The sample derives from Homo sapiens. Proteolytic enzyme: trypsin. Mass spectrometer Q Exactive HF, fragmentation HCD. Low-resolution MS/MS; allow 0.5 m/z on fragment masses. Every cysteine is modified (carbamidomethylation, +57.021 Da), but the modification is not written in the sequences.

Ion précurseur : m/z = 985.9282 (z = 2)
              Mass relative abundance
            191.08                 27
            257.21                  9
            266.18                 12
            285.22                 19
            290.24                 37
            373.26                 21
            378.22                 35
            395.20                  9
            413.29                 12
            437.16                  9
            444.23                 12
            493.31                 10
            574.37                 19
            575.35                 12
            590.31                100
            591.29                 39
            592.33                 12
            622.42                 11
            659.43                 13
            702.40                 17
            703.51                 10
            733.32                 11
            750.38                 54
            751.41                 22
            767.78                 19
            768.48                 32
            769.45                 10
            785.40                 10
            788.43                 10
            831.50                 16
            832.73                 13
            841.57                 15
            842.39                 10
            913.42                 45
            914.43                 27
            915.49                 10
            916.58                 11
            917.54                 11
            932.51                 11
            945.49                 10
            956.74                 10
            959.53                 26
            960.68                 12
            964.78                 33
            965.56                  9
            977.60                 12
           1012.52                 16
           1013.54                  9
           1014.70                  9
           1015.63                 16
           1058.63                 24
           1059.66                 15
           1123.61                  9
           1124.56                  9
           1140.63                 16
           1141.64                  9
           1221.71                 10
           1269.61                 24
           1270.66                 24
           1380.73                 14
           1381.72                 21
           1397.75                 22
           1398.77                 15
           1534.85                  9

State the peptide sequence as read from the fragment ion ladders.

With m/z 985.9282 and charge 2+, the precursor has a neutral mass of 1969.842 Da.

The y series is read from the C-terminus and starts from water plus a proton (19.018):
y 378.22: +359.20 = an unassigned stretch
y 493.31: +115.09 = D
y 590.31: +97.00 = P
y 750.38: +160.07 = C(+57.02)
y 913.42: +163.04 = Y
y 1012.52: +99.10 = V
y 1140.63: +128.11 = K/Q
y 1269.61: +128.98 = E
y 1397.75: +128.14 = K/Q
y 1534.85: +137.10 = H
Step from the final y ion to the whole peptide (MH+): 436.00 = an unassigned stretch

From a start of one proton (1.007), the b ions read from the N-terminal end:
b 191.08: +190.07 = an unassigned stretch
b 290.24: +99.16 = V
b 437.16: +146.92 = F
b 574.37: +137.21 = H
b 702.40: +128.03 = K/Q
b 831.50: +129.10 = E
b 959.53: +128.03 = K/Q
b 1058.63: +99.10 = V
b 1221.71: +163.08 = Y
b 1381.72: +160.01 = C(+57.02)

Combined: [190.07]VFH(K/Q)E(K/Q)VYCPD[359.20]. These steps give only the mass of each gap.

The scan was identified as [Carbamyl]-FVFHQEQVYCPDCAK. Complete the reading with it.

190.07 = [Carbamyl]-F (calculated 190.074)
359.20 = C[Carbamidomethyl]AK (calculated 359.163)
Peptide mass: 1969.845 Da (calculated).

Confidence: probable
What each peak is:
191.08 → b1
290.24 → b2
378.22 → y3
437.16 → b3
493.31 → y4
574.37 → b4
590.31 → y5
591.29 → y5 isotope
702.40 → b5
703.51 → b5 isotope
733.32 → y6-NH3
750.38 → y6
751.41 → y6 isotope
831.50 → b6
841.57 → y13++
913.42 → y7
914.43 → y7 isotope
959.53 → b7
960.68 → b7 isotope
1012.52 → y8
1013.54 → y8 isotope
1058.63 → b8
1059.66 → b8 isotope
1140.63 → y9
1141.64 → y9 isotope
1221.71 → b9
1269.61 → y10
1270.66 → y10 isotope
1381.72 → b10
1397.75 → y11
1398.77 → y11 isotope
1534.85 → y12